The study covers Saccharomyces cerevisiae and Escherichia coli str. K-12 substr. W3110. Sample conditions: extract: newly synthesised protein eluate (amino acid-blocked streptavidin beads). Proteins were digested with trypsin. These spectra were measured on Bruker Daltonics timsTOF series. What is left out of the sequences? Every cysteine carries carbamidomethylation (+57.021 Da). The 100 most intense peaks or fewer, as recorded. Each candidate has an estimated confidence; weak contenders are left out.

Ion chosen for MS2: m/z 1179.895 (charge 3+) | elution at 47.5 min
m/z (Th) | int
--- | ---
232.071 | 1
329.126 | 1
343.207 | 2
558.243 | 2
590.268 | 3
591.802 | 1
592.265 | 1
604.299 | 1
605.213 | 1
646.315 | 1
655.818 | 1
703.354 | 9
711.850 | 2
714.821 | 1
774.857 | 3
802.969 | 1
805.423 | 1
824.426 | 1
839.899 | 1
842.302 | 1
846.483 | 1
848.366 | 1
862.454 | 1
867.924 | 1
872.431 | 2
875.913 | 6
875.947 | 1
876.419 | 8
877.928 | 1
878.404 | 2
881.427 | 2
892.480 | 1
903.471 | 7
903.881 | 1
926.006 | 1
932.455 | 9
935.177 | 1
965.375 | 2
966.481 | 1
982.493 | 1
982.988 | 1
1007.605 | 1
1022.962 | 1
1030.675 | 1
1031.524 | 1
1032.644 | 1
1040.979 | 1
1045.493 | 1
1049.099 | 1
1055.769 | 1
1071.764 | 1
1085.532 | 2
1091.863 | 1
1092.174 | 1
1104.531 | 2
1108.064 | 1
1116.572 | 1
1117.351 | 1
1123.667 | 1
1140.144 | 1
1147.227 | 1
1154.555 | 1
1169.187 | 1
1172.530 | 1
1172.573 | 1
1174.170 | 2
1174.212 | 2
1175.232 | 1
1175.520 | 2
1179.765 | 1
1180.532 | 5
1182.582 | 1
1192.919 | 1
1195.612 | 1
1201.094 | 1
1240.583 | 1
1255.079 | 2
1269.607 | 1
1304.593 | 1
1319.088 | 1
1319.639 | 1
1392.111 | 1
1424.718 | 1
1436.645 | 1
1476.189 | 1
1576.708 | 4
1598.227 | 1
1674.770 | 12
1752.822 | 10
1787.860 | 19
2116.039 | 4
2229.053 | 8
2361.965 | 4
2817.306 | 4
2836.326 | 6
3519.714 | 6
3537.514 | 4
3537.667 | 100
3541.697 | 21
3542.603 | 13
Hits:
- VNLIGEHTDYNDGFVLPCAIDYQTVISCAPR, high
Matched intensity: 55%
Bond coverage: 11 of 30
Organism: Escherichia coli
Neutral mass: 3536.663 Da
Residues the ladder does not order: V1-G13, F14-V15, P17-C18, D21-Y22, T24-V25, S27-C28, A29-R31
Labelled peaks:
343.207  y3 +APR
590.268  y5 +SC
703.354  y6 +I
903.471  y8 +TV
1031.524  y9 +Q
711.850  y12(2+) +IDY
875.913  y15(2+) +PCA
932.455  y16(2+) +L
714.821  b13(2+)
1674.770  b15 +FV
1787.860  b16 +L
1022.962  b18(2+) +PC
2229.053  b20 +AI
1598.227  b28(2+)
2817.306  b25-18
1174.212  parent-17(3+)
3537.667  parent
329.126  int PCA
876.419  y15(2+) M+1